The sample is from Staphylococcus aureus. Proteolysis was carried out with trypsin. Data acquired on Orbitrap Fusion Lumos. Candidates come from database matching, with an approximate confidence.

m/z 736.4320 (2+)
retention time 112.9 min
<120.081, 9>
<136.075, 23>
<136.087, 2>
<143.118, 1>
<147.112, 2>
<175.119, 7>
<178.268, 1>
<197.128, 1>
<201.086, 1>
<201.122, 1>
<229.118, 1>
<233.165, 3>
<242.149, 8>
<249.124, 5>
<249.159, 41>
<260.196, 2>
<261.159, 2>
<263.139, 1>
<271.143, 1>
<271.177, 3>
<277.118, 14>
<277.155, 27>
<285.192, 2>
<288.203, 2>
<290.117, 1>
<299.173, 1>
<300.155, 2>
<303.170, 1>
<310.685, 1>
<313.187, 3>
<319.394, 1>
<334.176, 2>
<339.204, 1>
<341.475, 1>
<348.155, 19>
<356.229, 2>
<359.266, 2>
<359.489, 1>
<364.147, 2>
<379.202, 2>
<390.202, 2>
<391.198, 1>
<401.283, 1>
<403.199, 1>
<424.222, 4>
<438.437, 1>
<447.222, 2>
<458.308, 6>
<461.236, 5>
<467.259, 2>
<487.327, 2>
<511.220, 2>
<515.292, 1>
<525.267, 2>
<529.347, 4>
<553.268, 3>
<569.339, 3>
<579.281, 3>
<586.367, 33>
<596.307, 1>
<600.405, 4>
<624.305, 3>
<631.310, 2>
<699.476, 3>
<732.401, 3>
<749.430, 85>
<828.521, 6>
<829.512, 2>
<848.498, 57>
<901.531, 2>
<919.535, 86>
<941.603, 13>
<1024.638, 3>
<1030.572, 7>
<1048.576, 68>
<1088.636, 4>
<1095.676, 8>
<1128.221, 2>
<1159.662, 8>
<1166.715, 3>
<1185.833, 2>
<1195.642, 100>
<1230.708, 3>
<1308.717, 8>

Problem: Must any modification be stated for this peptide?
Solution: Yes, the peptide carries oxidation on M6.

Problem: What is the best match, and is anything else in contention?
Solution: AGLAAM(ox)LEVLQVIK
Reliability: very strong, 99%

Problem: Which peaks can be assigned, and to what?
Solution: 147.11 (y1+), 242.15 (b3+), 260.20 (y2+), 285.19 (a4+), 290.12 (int AAM(ox)), 313.19 (b4+), 359.27 (y3+), 403.20 (int LAAM(ox)), 467.26 (b6-CH4SO+), 487.33 (y4+), 600.41 (y5+), 699.48 (y6+), 828.52 (y7+), 941.60 (y8+), 1024.64 (y9-CH4SO+), 1088.64 (y9+), 1095.68 (y10-CH4SO+), 1159.66 (y10+), 1166.72 (y11-CH4SO+), 1195.64 (b12-NH3+), 1230.71 (y11+), 1308.72 (b13-NH3+)
Probable second peptide in the scan: YLFEAVYGAGIIR/2 at m/z 736.40, with 175.12 (y1+), 277.16 (b2+), 288.20 (y2+), 401.28 (y3+), 424.22 (b3+), 458.31 (y4+), 529.35 (y5+), 553.27 (b4+), 586.37 (y6+), 624.31 (b5+), 749.43 (y7+), 848.50 (y8+), 919.54 (y9+), 1048.58 (y10+)